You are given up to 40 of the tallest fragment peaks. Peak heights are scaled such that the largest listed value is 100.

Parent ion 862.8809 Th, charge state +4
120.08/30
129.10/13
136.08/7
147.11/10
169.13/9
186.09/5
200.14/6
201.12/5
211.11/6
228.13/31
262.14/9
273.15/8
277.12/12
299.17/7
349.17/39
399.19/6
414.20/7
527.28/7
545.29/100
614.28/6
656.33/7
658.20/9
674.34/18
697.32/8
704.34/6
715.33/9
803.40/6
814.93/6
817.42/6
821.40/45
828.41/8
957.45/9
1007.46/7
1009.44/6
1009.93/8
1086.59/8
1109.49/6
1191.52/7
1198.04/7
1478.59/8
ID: INADAETLEVANKFDQIGDDDS[Phospho]GEFEPVSDK (99%)
Calculated monoisotopic mass: 3447.4879 Da
Share of listed intensity explained: 83%
Backbone bonds with an ion: 14 of 30
Neutral mass: 3447.494 Da
Residues the ladder does not order: I1-N2, A5-E6, V10-S22, G23-E24, P27-V28
Matched peaks: 545.29 y5 | 821.40 y7 | 349.17 y3 | 228.13 b2 | 120.08 immonium F | 674.34 y6 | 129.10 y1-H2O | 277.12 int EF | 147.11 y1 | 262.14 y2 | 957.45 b9 | 715.33 b7 | 697.32 b7-H2O | 273.15 y5^2 | 828.41 b8 | 1478.59 y14-H3PO4 | 299.17 b3 | 1007.46 y9 | 527.28 y5-H2O | 414.20 b4 | 1191.52 y11-H3PO4 | 656.33 y6-H2O | 399.19 int PVSD | 211.11 b2-NH3 | 614.28 b6 | 200.14 a2 | 186.09 int NA

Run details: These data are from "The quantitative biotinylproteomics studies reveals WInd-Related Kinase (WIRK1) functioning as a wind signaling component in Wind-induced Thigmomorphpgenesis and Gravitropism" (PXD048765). Taxonomy: Arabidopsis thaliana. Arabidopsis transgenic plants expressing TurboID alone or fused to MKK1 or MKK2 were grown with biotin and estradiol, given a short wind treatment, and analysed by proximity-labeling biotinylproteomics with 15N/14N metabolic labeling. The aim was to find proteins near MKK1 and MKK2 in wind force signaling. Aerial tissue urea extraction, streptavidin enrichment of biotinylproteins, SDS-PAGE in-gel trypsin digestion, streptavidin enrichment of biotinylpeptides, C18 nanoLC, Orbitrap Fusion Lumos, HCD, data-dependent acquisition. Conditions of this sample: material: aerial parts; treatment: wind 4 m/s for 5 min; genotype: MKK1-TurboID transgenic. Data acquired on Orbitrap Fusion Lumos.